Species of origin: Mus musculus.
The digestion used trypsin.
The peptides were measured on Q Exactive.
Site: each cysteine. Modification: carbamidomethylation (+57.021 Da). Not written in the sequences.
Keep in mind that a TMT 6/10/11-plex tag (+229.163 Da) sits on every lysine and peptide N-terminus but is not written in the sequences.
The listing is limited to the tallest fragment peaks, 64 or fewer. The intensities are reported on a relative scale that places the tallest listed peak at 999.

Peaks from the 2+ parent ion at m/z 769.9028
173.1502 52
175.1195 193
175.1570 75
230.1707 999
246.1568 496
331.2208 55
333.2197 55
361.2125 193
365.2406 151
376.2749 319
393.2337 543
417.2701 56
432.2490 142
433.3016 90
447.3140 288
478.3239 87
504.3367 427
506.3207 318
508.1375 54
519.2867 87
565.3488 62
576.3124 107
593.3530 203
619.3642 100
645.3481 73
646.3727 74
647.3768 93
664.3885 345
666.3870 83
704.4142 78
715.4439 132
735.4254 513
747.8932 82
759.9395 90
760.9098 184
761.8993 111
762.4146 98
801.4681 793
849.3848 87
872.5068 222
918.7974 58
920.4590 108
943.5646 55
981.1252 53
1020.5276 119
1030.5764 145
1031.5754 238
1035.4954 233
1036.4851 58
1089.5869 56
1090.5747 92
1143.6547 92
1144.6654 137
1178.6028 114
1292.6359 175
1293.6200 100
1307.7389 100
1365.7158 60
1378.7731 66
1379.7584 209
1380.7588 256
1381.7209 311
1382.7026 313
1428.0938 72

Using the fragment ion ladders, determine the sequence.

The precursor appears at m/z 769.9028 with charge 2+; its neutral mass is 1537.791 Da.

y series (read from the C-terminus; start 19.018, water plus a proton):
y1 376.2749: +357.2571 = K(+229.16)
y2 433.3016: +57.0267 = G
y3 504.3367: +71.0351 = A
y4 619.3642: +115.0275 = D
y? 1020.5276: +401.1634 = residues left unassigned
y? 1178.6028: +158.0752 = a mass that would fit A + S, or G + T
Last y ion to MH+: 360.20 = M with the terminal +229.16

b series read N-terminus first; origin at a proton (1.007):
b1 361.2125: +360.2052 = M with the terminal +229.16
b2 432.2490: +71.0365 = A
b3 519.2867: +87.0377 = S
b4 576.3124: +57.0257 = G
b? 920.4590: +344.1466 = residues left unassigned
b? 1035.4954: +115.0364 = D
Delta (MH+ - H2O - last b): 485.29 = residues left unassigned

Combined: MASG<gap 344.1466>DAGK. These steps give only the mass of each gap.

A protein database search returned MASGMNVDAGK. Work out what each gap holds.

MNV weighs 344.152, for the gap of 344.1466.
Total: 1537.800 Da calculated, 1537.791 Da from the precursor.

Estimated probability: 0.99
Fragment annotation: 230.1707 intact tag | 504.3367 y3 | 376.2749 y1 | 1035.4954 b8 | 361.2125 b1 | 760.9098 parent-H2O 2+ | 432.2490 b2 | 1020.5276 y8 | 1178.6028 y10 | 920.4590 b7 | 576.3124 b4 | 619.3642 y4 | 433.3016 y2 | 519.2867 b3 | 333.2197 a1